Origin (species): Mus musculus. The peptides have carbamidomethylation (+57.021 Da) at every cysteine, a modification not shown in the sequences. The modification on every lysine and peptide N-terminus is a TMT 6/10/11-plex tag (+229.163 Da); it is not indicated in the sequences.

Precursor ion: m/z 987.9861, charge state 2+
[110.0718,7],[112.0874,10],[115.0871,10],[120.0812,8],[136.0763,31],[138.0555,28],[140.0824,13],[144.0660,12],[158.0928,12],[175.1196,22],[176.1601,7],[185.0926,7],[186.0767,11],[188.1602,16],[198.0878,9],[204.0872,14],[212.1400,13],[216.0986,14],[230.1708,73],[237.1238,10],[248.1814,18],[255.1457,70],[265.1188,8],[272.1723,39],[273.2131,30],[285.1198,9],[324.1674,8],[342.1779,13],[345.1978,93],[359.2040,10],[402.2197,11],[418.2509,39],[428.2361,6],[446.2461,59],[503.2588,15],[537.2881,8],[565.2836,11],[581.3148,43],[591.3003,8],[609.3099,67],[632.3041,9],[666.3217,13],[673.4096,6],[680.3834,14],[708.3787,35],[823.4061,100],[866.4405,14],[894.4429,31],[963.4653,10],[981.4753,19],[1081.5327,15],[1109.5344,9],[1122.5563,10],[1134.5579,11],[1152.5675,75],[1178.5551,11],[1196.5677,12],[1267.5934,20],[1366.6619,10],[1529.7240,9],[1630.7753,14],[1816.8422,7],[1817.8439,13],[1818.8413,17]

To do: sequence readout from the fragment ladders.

The precursor's neutral mass is 1973.958 Da, given m/z 987.9861 and charge 2+.

y ions read from the C-terminal end; the starting point is water plus a proton (19.018):
y1 175.1196: +156.1018 = R
y2 272.1723: +97.0527 = P
y3 359.2040: +87.0317 = S
y5 503.2588: +144.0548 = a gap that may be G + S (this step gives no order)
y6 666.3217: +163.0629 = Y
y8 866.4405: +200.1188 = a gap that may be L/I + S, or T + V (this step gives no order)
y10 1081.5327: +215.0922 = a gap that may be N + T, or Q + S (this step gives no order)
y11 1152.5675: +71.0348 = A
y12 1267.5934: +115.0259 = possibly D
y13 1366.6619: +99.0685 = V
y15 1630.7753: +264.1134 = a gap that may be T + Y (this step gives no order)
Last y ion to whole peptide (MH+): 344.19 = D with the terminal +229.16

b series from the N-terminal end, starting value H+ (1.007):
b1 345.1978: +344.1905 = D with the terminal +229.16
b2 446.2461: +101.0483 = T
b3 609.3099: +163.0638 = Y
b4 708.3787: +99.0688 = V
b5 823.4061: +115.0274 = possibly D
b6 894.4429: +71.0368 = A
b7 981.4753: +87.0324 = S
b8 1109.5344: +128.0591 = Q
b9 1196.5677: +87.0333 = S
b ion 1529.7240: +333.1563 = a gap that may be F + W (this step gives no order)

Between the cleavages of b 1196.5677 and y 666.3217, by the precursor mass: 113.08 = L/I
Between the cleavages of b 1529.7240 and y 503.2588, by the precursor mass: 57.01 = G
Between the cleavages of b 1529.7240 and y 359.2040, by the precursor mass: 87.04 = S

Putting the steps together: DTYV{115.0274}ASQSLYGSSPR. This is not a full sequence. Any L could be I.

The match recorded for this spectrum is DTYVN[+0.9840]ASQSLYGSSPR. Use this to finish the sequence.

115.0274 Da is N[+0.9840], whose residues add up to 115.027.
Whole peptide: calculated 1973.953 Da, measured 1973.958.

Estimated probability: 0.99
Identified fragments: 112.09 is Imm-R-NH3 | 136.08 is Imm-Y | 158.09 is y1-NH3 | 175.12 is y1 | 185.09 is internal-SP | 198.09 is internal-SQ-H2O | 216.10 is internal-SQ | 230.17 is tag ion | 237.12 is internal-TY-CO | 255.15 is y2-NH3 | 265.12 is internal-TY | 272.17 is y2 | 342.18 is y3-NH3 | 345.20 is b1 | 359.20 is y3 | 418.25 is a2 | 428.24 is b2-H2O | 446.25 is b2 | 503.26 is y5 | 581.31 is a3 | 591.30 is b3-H2O | 609.31 is b3 | 666.32 is y6 | 680.38 is a4 | 708.38 is b4 | 823.41 is b5 | 866.44 is y8 | 894.44 is b6 | 963.47 is b7-H2O | 981.48 is b7 | 1081.53 is y10 | 1109.53 is b8 | 1134.56 is y11-H2O | 1152.57 is y11 | 1178.56 is b9-H2O | 1196.57 is b9 | 1267.59 is y12 | 1366.66 is y13 | 1529.72 is b12 | 1630.78 is y15